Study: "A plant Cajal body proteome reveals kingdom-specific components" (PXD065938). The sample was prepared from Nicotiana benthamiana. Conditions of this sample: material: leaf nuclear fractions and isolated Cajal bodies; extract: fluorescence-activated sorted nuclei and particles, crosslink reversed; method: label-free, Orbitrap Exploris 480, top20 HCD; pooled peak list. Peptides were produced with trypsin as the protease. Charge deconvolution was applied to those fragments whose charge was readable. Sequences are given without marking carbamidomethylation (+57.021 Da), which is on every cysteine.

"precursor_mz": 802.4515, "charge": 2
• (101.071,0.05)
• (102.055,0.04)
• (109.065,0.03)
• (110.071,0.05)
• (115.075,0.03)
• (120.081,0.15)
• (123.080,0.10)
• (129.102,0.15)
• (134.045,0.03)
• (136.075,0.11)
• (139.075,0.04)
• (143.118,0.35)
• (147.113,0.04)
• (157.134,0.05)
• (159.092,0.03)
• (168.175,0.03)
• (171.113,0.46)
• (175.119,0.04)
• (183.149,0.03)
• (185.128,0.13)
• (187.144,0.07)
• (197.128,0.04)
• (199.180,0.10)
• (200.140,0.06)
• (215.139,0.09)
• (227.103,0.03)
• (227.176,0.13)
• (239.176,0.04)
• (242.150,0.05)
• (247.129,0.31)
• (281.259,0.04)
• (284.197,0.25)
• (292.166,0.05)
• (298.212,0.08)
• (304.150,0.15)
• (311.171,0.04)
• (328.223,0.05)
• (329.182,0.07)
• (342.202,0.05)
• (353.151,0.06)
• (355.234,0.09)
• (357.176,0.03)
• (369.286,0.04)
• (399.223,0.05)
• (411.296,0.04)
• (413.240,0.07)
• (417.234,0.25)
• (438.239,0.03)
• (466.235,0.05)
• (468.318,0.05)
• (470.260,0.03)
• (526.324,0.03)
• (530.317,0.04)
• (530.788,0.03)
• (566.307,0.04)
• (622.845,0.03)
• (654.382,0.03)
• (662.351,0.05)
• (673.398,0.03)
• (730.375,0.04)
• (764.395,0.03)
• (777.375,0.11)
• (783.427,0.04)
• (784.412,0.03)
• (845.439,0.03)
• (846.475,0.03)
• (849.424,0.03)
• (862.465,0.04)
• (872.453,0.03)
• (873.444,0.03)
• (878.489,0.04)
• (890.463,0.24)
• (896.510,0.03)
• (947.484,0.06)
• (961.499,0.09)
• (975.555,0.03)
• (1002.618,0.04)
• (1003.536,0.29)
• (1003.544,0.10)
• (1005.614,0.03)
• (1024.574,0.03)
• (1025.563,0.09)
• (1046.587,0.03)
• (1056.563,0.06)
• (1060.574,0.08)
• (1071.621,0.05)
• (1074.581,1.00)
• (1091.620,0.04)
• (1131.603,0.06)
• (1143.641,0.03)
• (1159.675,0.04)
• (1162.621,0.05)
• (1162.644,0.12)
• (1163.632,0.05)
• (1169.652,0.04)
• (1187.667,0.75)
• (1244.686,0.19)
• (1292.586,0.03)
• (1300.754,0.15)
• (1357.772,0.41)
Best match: YKELQDIIAILGLD
Certainty: 0.99
Next best: none in contention
PTMs: none | Calculated mass: 1602.8869 Da | Matched intensity: 65% | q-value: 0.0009
Fragment annotation: 1074.581 is b9 | 1187.667 is b10 | 171.113 is internal LG | 1357.772 is b12 | 143.118 is internal LG-28 | 247.129 is y2 | 284.197 is internal ILG | 417.234 is y4 | 890.463 is b7 | 1300.754 is b11 | 304.150 is y3 | 185.128 is internal IA | 227.176 is internal II | 136.075 is imm. Y | 777.375 is b6 | 1003.544 is b8 | 199.180 is internal II-28 | 355.234 is internal AILG | 298.212 is internal IIA | 413.240 is internal DIIA | 1056.563 is b9-18 | 292.166 is b2 | 157.134 is internal IA-28 | 399.223 is y4-18 | 342.202 is internal DII | 662.351 is b5 | 242.150 is internal LQ | 101.071 is imm. Q | 411.296 is internal IIAI | 530.317 is y5 | 1159.675 is a10 | 1169.652 is b10-18 | 102.055 is imm. E | 862.465 is a7 | 357.176 is internal LQD | 1046.587 is a9 | 470.260 is internal LQDI | 873.444 is b7-17 | 872.453 is b7-18 | 975.555 is a8 | 134.045 is y1